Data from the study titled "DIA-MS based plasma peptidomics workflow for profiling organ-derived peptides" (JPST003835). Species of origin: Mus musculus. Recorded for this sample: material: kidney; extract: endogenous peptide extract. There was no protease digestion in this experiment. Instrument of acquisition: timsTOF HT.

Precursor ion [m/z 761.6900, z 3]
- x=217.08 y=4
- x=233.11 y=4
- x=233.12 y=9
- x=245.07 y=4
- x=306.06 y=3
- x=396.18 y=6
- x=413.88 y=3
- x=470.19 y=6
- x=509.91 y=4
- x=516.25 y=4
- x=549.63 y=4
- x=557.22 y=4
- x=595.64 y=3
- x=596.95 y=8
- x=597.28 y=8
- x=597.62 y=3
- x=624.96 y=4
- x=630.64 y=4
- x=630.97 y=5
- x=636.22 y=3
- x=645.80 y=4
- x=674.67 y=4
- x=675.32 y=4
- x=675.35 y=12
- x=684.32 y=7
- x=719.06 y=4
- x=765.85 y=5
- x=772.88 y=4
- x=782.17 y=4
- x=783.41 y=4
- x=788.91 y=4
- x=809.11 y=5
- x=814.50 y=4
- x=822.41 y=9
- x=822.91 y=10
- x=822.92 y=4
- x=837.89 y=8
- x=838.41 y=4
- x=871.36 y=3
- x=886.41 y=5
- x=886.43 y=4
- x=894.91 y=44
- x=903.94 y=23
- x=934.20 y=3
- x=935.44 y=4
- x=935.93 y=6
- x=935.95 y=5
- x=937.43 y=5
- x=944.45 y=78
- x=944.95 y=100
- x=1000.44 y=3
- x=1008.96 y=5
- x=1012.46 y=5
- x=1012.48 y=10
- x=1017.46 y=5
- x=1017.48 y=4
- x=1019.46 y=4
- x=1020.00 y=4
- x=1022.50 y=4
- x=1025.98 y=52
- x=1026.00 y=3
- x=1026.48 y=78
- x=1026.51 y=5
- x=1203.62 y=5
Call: DEPQSQWDKVKDFANVYVD - 90%
Modifications: none | Chemical formula: C102H147N25O35 | Theoretical neutral mass: 2282.0491 Da | Error: -0.4 ppm | Backbone bonds with an ion: 8 of 18 | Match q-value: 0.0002 | Source protein: Apolipoprotein A-I (Apoa1, Q00623)
What each peak is:
y2 +VD: 233.12
y3 +Y: 396.18
y17^2+: 1020.00
b2 +DE: 245.07
b4 +PQ: 470.19
b5 +S: 557.22
b7 +QW: 871.36
b14^2+: 837.89
b15^2+ +N: 894.91
b16^2+ +V: 944.45
b17^2+ +Y: 1025.98
b15-NH3^2+: 886.41
b16-H2O^2+: 935.44
b16-NH3^2+: 935.93
b17-NH3^2+: 1017.46
a2: 217.08
b16^2+ M+1: 944.95
b17^2+ M+1: 1026.48